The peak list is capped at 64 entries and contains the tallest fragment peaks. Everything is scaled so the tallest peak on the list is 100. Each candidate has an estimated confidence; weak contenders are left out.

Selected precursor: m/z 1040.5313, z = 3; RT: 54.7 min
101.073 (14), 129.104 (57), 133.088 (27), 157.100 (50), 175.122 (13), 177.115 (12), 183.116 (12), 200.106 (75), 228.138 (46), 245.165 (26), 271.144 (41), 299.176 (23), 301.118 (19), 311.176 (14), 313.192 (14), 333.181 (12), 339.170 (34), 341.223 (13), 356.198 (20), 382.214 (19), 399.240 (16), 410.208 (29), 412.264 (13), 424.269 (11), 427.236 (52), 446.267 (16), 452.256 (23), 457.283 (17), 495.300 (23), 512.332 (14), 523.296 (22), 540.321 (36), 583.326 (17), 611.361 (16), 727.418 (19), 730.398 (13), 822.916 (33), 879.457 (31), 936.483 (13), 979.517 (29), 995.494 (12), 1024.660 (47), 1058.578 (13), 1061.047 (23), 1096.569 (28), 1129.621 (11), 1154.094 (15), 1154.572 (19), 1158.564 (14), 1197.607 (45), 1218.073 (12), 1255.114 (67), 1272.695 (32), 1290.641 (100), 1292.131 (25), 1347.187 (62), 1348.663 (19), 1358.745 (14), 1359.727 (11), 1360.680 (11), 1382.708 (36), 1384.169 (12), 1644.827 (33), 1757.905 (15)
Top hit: GVAQALADSDAYSIIGGGDSAAAAEKFHLADK
Conf.: almost certain
Competing matches: none
Modifications: none
Formula: C135H211N37O48
Monoisotopic mass: 3118.5207 Da
Error: +16.4 ppm
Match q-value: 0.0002
Protein: Phosphoglycerate kinase (pgk, A0A1D2KJJ8)
Protein positions: 333-364
Organism: Brochothrix thermosphacta
Neutral mass: 3118.572 Da
Stretches of unproven order: G1-V2, S13-I14, G16-A22, A24-K26, A30-K32
Matched peaks:
333.181,y3
446.267,y4
583.326,y5
730.398,y6
1058.578,y9
1129.621,y10
1644.827,y17
822.916,y17 2+
1757.905,y18
879.457,y18 2+
979.517,y20 2+
1061.047,y21 2+
1096.569,y22 2+
1154.094,y23 2+
1197.607,y24 2+
1255.114,y25 2+
1290.641,y26 2+
1347.187,y27 2+
1382.708,y28 2+
157.100,b2
228.138,b3
356.198,b4
427.236,b5
540.321,b6
611.361,b7
339.170,b4-NH3
410.208,b5-NH3
523.296,b6-NH3
129.104,a2
399.240,a5
200.106,int. AQ
271.144,int. AQA
299.176,int. VAQ
313.192,int. QAL
341.223,int. IIGG
101.073,imm Q

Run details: Sample details: material: bacterial cells; medium: meat simulation medium; time: exponential growth phase. Digested with trypsin. The peptide ions were fragmented by HCD; the mass spectrometer was Q Exactive HF-X.